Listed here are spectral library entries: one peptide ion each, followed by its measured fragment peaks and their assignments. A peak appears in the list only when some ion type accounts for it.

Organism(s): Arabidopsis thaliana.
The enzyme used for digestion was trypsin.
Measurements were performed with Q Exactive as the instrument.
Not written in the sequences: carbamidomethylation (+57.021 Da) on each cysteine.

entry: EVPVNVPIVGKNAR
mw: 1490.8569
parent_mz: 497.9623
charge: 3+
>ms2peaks
410.245=18 = internal VPVN
427.767=46 = y8++
477.296=6 = y9++
534.324=19 = y10++
545.325=25 = y5
583.856=16 = y11++
620.380=11 = internal PVNVPI
632.379=13 = y12++
644.387=21 = y6
757.472=6 = y7
854.521=100 = y8
953.590=6 = y9
1067.628=11 = y10
Reliability: almost certain

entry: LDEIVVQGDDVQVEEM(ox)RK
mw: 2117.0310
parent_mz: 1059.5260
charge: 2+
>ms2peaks
358.155=51 = b3
443.251=10 = a4
457.227=19 = internal DEIV
471.243=30 = b4
570.315=22 = b5
579.287=5 = y4
669.385=11 = b6
708.337=10 = y5
716.828=5 = y12-NH3++
725.332=7 = y12++
774.878=14 = y13++
807.405=6 = y6
824.399=14 = y14++
935.467=14 = y7
945.467=4 = y16++
970.533=6 = y8-CH4SO
1034.541=11 = y8
1149.559=13 = y9
1257.607=53 = y11-CH4SO
1321.608=80 = y11
1431.645=30 = y12-H2O
1449.664=68 = y12
1484.737=75 = y13-CH4SO
1548.728=100 = y13
1647.808=39 = y14
Reliability: almost certain